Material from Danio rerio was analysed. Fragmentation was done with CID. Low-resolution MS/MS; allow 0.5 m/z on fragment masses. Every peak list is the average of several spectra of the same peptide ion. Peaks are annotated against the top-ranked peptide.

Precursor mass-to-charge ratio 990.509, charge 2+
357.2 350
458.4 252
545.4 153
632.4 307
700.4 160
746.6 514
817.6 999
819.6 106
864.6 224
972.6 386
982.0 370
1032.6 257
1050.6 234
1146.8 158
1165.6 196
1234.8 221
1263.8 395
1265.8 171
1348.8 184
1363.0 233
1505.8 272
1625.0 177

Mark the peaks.
357.2 (y3+), 458.4 (y4+), 545.4 (y5+), 632.4 (y6+), 746.6 (y7+), 817.6 (y8+), 1263.8 (y12+), 1363.0 (y13+), 864.6 (b7+), 1050.6 (b9+), 1234.8 (b11+), 1348.8 (b12+), 700.4 (b6-NH3+), 1032.6 (b9-H2O+), 1146.8 (b10-NH3+), 1505.8 (b14-NH3+), 982.0 (precursor-H2O++)

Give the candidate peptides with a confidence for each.
DLM(+15.99)NQVFSVIANSSTPLK
Estimated confidence: almost certain, 99%
Alternative assignments: nothing close

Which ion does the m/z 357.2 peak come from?
At m/z 357.2: y3+, corresponding to the last 3 residues (PLK), charge 1+.

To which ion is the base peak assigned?
The m/z 817.6 peak is y8+, meaning the last 8 residues (ANSSTPLK), charge 1+.

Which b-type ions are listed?
b7, b9, b11 and b12.